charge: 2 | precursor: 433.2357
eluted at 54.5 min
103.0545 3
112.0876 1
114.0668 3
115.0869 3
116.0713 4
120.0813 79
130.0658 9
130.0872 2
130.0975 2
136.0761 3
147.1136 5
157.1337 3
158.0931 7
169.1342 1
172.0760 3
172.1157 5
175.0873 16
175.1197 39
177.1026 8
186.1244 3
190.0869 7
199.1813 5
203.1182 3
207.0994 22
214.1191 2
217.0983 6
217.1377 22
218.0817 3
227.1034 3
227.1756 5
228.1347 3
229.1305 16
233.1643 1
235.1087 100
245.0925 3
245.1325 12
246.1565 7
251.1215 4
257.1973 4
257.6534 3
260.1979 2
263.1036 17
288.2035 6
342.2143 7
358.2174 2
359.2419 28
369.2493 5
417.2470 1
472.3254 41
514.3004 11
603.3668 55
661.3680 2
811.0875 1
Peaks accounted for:
ion	m/z
y1	175.1197
y2	246.1565
y3	359.2419
y4	472.3254
y5	603.3668
b2	263.1036
y1-NH3	158.0931
y2-NH3	229.1305
y3-NH3	342.2143
b2-H2O	245.0925
a2	235.1087
internal-II-CO	199.1813
internal-MI-CO	217.1377
internal-II	227.1756
internal-MI	245.1325
internal-MII	358.2174
R-NH3 immonium	112.0876
F immonium	120.0813
Peptide call: DFMIIAR (98%)
Modifications: none
Molecular formula: C39H64N10O10S
Matched intensity: 73%
Residues the ladder does not order: D1-F2

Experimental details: Recorded for this sample: organism: Treponema sp. T19; material: cell pellet. Protease: trypsin. Spectrometer: Q Exactive.